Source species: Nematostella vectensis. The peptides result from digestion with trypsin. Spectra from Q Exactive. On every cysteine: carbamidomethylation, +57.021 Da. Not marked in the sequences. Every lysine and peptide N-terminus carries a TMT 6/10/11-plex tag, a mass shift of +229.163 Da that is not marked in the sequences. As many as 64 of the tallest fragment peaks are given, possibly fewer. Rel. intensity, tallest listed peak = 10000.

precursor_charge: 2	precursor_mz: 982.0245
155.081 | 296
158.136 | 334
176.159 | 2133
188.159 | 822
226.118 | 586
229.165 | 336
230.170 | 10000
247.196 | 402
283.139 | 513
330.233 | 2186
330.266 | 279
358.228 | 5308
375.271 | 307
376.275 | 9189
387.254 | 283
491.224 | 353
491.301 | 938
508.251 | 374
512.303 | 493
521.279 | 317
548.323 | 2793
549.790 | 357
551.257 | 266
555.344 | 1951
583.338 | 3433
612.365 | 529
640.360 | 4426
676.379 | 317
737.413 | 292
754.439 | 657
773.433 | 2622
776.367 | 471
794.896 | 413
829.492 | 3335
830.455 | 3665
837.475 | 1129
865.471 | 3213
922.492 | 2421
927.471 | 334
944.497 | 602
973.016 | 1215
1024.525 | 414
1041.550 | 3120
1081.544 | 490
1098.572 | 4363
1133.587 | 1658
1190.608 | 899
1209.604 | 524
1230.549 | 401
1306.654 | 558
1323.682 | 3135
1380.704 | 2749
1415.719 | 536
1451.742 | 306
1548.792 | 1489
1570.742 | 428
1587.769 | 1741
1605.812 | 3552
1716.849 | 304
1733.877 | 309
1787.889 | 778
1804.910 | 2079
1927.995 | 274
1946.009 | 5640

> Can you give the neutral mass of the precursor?
1962.034 Da, which is the difference m/z − 1.00728 multiplied by 2.

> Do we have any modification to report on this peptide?
None to report.

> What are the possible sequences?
{"QGPAGPQGPNGPQGDK": "99%"}

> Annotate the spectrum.
376.28 [y_1 +K] | 491.30 [y_2 +D] | 548.32 [y_3 +G] | 676.38 [y_4 +Q] | 773.43 [y_5 +P] | 830.46 [y_6 +G] | 944.50 [y_7 +N] | 1041.55 [y_8 +P] | 521.28 [y_8^2+] | 1098.57 [y_9 +G] | 549.79 [y_9^2+] | 1323.68 [y_11 +PQ] | 1380.70 [y_12 +G] | 1451.74 [y_13 +A] | 1548.79 [y_14 +P] | 1605.81 [y_15 +G] | 358.23 [b_1 +Q] | 512.30 [b_3 +GP] | 583.34 [b_4 +A] | 640.36 [b_5 +G] | 737.41 [b_6 +P] | 865.47 [b_7 +Q] | 922.49 [b_8 +G] | 1133.59 [b_10 +PN] | 1190.61 [b_11 +G] | 1415.72 [b_13 +PQ] | 1587.77 [b_15 +GD] | 927.47 [y_7-NH3] | 1024.53 [y_8-NH3] | 1081.54 [y_9-NH3] | 1209.60 [y_10-NH3] | 1306.65 [y_11-NH3] | 794.90 [y_15-NH3^2+] | 1570.74 [b_15-NH3] | 330.23 [a_1] | 387.25 [a_2] | 555.34 [a_4] | 612.37 [a_5] | 837.48 [a_7] | 973.02 [parent-H2O^2+] | 155.08 [int GP] | 226.12 [int PQ] | 283.14 [int GPQ] | 508.25 [int PAGPQG] | 551.26 [int PQGPNG] | 230.17 [intact tag]

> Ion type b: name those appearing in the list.
b1, b3, b4, b5, b6, b7, b8, b10, b11, b13 and b15.